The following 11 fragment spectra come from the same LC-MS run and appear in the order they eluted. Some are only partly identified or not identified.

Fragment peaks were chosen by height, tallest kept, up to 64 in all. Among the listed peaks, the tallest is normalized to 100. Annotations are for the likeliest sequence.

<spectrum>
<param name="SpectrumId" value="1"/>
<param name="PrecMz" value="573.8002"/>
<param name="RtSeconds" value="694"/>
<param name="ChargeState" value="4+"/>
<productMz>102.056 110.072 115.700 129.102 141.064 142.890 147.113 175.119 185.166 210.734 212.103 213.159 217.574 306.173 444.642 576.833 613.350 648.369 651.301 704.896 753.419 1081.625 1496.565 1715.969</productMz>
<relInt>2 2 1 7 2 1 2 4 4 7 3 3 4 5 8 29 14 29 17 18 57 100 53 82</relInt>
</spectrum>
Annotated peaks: 175.119: y1; 1081.625: y11; 576.833: y12++; 704.896: y15++; 753.419: y16++; 213.159: b2; 185.166: a2; 212.103: int. PN
Possible sequences: {"LVGGAASDDPNAAAPASAKPAAGRR via the M+1 peak": "90%"}
Formula: C95H159N33O33
Bonds covered: 6 of 24

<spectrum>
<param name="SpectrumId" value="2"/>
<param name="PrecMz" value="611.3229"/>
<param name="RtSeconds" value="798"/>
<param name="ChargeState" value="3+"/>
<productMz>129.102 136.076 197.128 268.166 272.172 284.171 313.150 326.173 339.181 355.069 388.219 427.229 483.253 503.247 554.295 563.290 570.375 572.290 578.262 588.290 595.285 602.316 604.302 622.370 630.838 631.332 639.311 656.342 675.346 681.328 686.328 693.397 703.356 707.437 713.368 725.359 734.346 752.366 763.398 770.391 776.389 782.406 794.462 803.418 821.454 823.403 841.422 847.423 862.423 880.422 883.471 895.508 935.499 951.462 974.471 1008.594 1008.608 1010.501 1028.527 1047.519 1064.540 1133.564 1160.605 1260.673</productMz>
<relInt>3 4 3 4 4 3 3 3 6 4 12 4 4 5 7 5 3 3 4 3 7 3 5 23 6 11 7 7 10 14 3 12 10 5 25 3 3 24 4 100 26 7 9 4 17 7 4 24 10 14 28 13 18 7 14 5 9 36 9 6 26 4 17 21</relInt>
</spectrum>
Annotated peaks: 284.171: y2; 622.370: y6; 693.397: y7; 821.454: y9; 935.499: y10; 1064.540: y11; 1260.673: y13; 630.838: y13++; 129.102: y1-H2O; 1047.519: y11-NH3; 313.150: b4-H2O; 483.253: b6-H2O; 554.295: b7-H2O; 268.166: int. VAP
Possible sequences: {"AASTAVAPVENGAAPAVAHK": "90%"}
Formula: C79H130N24O26
Bonds covered: 7 of 19
Termini: one end was not made by the enzyme

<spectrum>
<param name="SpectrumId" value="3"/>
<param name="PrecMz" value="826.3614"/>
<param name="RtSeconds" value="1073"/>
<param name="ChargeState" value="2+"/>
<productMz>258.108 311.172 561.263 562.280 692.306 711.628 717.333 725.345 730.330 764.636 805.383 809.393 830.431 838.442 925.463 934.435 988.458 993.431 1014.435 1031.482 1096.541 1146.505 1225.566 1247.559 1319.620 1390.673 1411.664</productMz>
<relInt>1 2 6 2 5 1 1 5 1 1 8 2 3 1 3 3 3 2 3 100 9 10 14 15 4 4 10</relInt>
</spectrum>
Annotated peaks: 561.263: y5; 692.306: y6; 805.383: y7; 934.435: y8; 1031.482: y9; 1146.505: y10; 1247.559: y11; 730.330: y13-H2O++; 258.108: b3-H2O
Possible sequences: {"SSTETDPELMGEAER": "99%"}
Formula: C65H106N18O30S
Bonds covered: 7 of 14
Termini: one end was not made by the enzyme

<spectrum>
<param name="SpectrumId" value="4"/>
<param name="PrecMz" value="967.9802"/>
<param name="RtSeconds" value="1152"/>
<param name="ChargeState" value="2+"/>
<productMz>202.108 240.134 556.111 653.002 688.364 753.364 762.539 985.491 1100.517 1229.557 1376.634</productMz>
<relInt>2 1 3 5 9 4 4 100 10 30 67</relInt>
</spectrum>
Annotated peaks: 688.364: y6; 985.491: y9; 1100.517: y10; 1229.557: y11; 1376.634: y12
Possible sequences: {"LTSQKFEDPAEGEEVVR via the M+1 peak": "90%"}
Formula: C83H132N22O31
Bonds covered: 5 of 16

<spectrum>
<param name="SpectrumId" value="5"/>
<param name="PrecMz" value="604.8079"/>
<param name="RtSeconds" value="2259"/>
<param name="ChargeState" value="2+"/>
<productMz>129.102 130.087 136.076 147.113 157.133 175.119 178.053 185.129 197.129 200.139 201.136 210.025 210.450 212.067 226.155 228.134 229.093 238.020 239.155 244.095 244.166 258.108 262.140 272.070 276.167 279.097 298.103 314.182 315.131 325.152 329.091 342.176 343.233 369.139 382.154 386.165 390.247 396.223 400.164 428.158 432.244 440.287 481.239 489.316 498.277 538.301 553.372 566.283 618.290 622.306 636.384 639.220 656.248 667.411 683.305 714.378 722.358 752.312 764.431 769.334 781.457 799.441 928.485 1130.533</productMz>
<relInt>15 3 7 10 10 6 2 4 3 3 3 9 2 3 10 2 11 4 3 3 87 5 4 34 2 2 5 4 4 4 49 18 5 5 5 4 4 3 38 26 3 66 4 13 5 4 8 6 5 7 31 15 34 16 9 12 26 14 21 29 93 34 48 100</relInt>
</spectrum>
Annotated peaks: 147.113: y1; 244.166: y2; 343.233: y3; 440.287: y4; 553.372: y5; 667.411: y6; 781.457: y7; 272.070: b3; 329.091: b4; 428.158: b5; 656.248: b7; 769.334: b8; 129.102: y1-H2O; 130.087: y1-NH3; 226.155: y2-H2O; 764.431: y7-NH3; 639.220: b7-NH3; 752.312: b8-NH3; 400.164: a5; 197.129: int. PV; 200.139: int. NI-CO; 228.134: int. NI; 229.093: int. NN; 342.176: int. NNI
Possible sequences: {"C(+39.99)GAGVNNIPVPK": "70%", "something unlisted": "30%"}

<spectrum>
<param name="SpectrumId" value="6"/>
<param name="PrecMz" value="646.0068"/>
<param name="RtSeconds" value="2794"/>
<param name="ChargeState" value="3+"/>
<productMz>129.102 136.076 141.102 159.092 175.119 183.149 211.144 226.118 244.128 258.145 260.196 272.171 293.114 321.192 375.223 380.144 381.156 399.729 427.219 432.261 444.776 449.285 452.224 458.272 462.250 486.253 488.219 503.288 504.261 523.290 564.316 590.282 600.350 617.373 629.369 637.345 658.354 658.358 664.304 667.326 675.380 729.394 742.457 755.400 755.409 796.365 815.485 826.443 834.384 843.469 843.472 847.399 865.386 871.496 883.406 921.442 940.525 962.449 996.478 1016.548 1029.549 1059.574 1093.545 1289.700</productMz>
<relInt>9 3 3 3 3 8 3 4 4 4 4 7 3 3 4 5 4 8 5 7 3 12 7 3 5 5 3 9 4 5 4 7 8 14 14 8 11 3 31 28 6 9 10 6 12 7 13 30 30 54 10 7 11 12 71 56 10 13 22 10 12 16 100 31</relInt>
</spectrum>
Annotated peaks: none
Possible sequences: no confident match

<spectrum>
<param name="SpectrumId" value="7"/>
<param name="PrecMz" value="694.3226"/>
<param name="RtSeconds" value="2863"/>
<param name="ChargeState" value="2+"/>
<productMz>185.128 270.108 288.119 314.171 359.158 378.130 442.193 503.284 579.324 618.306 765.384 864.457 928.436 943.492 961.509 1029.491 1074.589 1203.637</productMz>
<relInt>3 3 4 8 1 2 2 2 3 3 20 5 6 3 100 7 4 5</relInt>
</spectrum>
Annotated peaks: 503.284: y4; 618.306: y5; 765.384: y6; 928.436: y7; 1029.491: y8; 288.119: b3; 359.158: b4; 270.108: b3-H2O; 442.193: b5-H2O; 378.130: int. FDD
Possible sequences: {"(+27.99)-TTGATYFDDLQK": "85%", "something unlisted": "15%"}
Formula: C61H90N14O23
Bonds covered: 6 of 11

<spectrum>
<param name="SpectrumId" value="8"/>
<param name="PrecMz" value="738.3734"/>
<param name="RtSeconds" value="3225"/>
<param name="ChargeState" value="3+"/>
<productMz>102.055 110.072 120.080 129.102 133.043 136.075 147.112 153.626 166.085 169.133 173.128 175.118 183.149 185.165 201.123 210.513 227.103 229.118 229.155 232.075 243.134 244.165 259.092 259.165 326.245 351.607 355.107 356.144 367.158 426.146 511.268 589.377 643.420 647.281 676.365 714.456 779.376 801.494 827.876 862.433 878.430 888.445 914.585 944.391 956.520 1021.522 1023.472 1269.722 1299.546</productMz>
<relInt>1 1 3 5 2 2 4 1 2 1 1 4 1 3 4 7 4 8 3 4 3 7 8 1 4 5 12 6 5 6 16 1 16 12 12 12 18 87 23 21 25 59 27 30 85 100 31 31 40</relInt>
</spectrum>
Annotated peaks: 147.112: y1; 643.420: y5; 714.456: y6; 801.494: y7; 914.585: y8; 1269.722: y11; 355.107: b3; 426.146: b4; 944.391: b9; 1299.546: b12; 129.102: y1-H2O; 133.043: a1; 356.144: int. PEE; 102.055: imm(E); 120.080: imm(F)
Possible sequences: {"C(+57.02)PN(-17.03)AGKDFAPEEISAQVLRK": "40%", "something unlisted": "60%"}

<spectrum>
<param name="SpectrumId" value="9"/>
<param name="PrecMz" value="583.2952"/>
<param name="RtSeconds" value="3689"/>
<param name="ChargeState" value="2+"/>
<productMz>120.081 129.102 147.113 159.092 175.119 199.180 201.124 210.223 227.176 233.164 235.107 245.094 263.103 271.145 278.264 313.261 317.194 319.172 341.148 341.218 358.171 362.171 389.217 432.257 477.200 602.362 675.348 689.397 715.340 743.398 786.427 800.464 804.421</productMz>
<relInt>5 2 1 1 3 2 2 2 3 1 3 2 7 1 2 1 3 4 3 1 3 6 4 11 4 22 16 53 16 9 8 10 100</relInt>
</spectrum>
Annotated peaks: 175.119: y1; 319.172: y3; 432.257: y4; 602.362: y6; 689.397: y7; 804.421: y8; 263.103: b2; 362.171: b3; 477.200: b4; 245.094: b2-H2O; 235.107: a2; 199.180: int. IL-CO; 201.124: int. LS; 227.176: int. IL; 120.081: imm(F)
Possible sequences: {"(+27.99)-SFVDSGILSGR": "90%"}
Formula: C50H80N14O18
Bonds covered: 7 of 10

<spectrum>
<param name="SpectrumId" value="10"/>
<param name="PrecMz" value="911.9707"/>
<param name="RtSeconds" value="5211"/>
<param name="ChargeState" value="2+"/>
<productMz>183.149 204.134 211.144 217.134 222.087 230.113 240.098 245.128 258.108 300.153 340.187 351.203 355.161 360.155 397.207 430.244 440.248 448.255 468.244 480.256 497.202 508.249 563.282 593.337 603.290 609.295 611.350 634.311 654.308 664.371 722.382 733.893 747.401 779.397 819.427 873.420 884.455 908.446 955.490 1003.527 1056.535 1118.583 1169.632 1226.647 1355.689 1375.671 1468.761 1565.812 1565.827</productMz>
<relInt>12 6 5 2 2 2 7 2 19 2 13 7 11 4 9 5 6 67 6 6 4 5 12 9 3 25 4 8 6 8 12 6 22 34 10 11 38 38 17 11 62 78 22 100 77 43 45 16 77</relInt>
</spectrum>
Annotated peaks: 204.134: y2; 351.203: y3; 448.255: y4; 563.282: y5; 634.311: y6; 747.401: y7; 884.455: y8; 955.490: y9; 1056.535: y10; 1169.632: y11; 1226.647: y12; 1355.689: y13; 1468.761: y14; 1565.827: y15; 258.108: b2; 355.161: b3; 468.244: b4; 654.308: b6; 1375.671: b13; 430.244: y4-H2O; 240.098: b2-H2O; 230.113: a2; 440.248: a4; 183.149: int. PI-CO; 211.144: int. PI; 217.134: int. PF-CO; 245.128: int. PF; 300.153: int. IEG; 340.187: int. PIE; 360.155: int. DPF; 397.207: int. PIEG
Possible sequences: {"(+27.99)-TQPIEGLTAHLADPFGK": "90%"}
Formula: C82H127N21O26
Bonds covered: 14 of 16

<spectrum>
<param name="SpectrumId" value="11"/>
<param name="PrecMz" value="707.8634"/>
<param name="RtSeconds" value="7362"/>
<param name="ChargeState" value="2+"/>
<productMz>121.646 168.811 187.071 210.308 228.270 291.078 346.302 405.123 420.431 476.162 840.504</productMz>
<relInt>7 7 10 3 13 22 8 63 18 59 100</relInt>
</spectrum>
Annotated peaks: 840.504: y6; 291.078: b2; 405.123: b3; 476.162: b4
Possible sequences: {"C(+39.99)FNAVLLYIYR": "40%", "something unlisted": "60%"}

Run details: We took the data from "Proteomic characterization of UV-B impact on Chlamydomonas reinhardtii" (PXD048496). This one is from Chlamydomonas reinhardtii. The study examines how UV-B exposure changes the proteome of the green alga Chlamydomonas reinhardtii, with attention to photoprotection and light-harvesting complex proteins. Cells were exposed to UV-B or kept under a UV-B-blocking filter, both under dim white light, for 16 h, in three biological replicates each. Conditions of this sample: material: cells, membrane-enriched pellet; treatment: UV-B; time: 16 h; medium: High Salt Medium. Protease: trypsin. Instrument for these spectra: Q Exactive HF.